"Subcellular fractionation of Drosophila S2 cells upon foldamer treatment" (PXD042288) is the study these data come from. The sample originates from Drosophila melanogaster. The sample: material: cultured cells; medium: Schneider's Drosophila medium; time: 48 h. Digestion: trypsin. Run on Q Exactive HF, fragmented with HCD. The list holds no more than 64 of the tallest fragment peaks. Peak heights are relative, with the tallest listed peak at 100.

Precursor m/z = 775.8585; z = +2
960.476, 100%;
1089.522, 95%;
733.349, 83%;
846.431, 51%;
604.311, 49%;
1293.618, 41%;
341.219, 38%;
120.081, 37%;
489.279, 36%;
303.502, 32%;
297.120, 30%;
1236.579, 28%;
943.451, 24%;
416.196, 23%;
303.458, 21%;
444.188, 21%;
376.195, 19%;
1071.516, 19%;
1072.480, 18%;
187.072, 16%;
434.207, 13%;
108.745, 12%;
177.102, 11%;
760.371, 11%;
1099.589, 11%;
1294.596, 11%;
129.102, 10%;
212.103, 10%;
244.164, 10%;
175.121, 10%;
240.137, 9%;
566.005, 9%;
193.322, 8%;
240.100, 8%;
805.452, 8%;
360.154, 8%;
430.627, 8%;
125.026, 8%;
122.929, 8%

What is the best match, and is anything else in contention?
{"EGAGFENLEDLNSR": "very high, 99%"}

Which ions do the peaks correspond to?
y8 960.476; y9 1089.522; y6 733.349; y7 846.431; y5 604.311; y11 1293.618; imm F 120.081; y4 489.279; b4-H2O 297.120; y10 1236.579; y8-NH3 943.451; b5-H2O 444.188; y3 376.195; y9-H2O 1071.516; y9-NH3 1072.480; b2 187.072; y1 175.121; b3-H2O 240.100

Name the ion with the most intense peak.
The signal at m/z 960.476 corresponds to y8, namely the last 8 residues (NLEDLNSR), charge 1+.

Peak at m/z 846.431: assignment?
The peak at m/z 846.431 is assigned to y7, which represents the last 7 residues (LEDLNSR), charge 1+.